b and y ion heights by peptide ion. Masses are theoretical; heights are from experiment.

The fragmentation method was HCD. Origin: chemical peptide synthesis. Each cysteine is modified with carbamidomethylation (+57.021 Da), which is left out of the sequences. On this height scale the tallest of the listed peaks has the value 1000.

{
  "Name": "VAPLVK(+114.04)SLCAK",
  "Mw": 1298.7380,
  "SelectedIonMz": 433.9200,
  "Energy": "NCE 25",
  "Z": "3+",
  "mz_array": [147.113,171.113,218.150,378.181,381.250,410.721,460.255,491.265,516.797,565.324,578.297,600.842,820.435,919.503,1032.587],
  "intensity_array": [40,220,20,30,30,70,80,40,20,1000,150,100,70,50,30],
  "ann": ["y1","b2","y2","y3","b4","y6²⁺","y7²⁺","y4","y8²⁺","y9²⁺","y5","y10²⁺","y6","y7","y8"]
}

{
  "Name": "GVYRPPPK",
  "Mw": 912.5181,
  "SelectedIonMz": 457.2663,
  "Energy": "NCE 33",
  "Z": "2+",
  "mz_array": [147.113,157.097,238.634,244.166,287.161,335.687,341.218,379.221,384.214,428.756,438.271,476.262,573.314,594.372,670.367,757.436,767.420],
  "intensity_array": [170,100,190,130,1000,250,170,60,40,20,250,450,120,100,30,530,20],
  "ann": ["y1","b2","b4²⁺","y2","b5²⁺","b6²⁺","y3","y6²⁺","b7²⁺","y7²⁺","y4","b4","b5","y5","b6","y6","b7"]
}

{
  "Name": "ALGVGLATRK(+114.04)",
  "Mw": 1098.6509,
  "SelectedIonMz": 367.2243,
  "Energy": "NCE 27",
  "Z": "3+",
  "mz_array": [185.128,242.150,261.156,295.174,341.218,351.716,380.227,398.240,417.257,429.761,518.305,589.342,702.426,759.447,858.516],
  "intensity_array": [290,120,40,40,20,100,60,20,60,30,330,1000,290,980,30],
  "ann": ["b2","b3","y1","y4²⁺","b4","y5²⁺","y6²⁺","b5","y2","y7²⁺","y3","y4","y5","y6","y7"]
}

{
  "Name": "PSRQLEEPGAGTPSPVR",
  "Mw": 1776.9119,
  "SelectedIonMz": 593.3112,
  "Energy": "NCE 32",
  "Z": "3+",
  "mz_array": [175.119,185.092,278.166,291.672,328.690,341.193,356.193,371.240,420.714,458.272,469.252,469.756,497.751,533.270,555.325,561.781,582.336,612.304,656.373,711.378,713.394,784.431,797.421,840.421,840.937,841.453,938.505,994.495,1065.532,1122.554,1223.601],
  "intensity_array": [70,40,230,40,20,40,160,110,220,80,150,320,210,100,1000,100,70,30,100,210,360,100,20,520,20,340,150,60,30,40,20],
  "ann": ["y1","b2","y5²⁺","b5²⁺","y6²⁺","b3","b6²⁺","y3","b7²⁺","y4","b4","y10²⁺","b9²⁺","b10²⁺","y5","b11²⁺","b5","b12²⁺","y6","b6","y7","y8","y15²⁺","b7","y16²⁺","y9","y10","b9","b10","b11","b12"]
}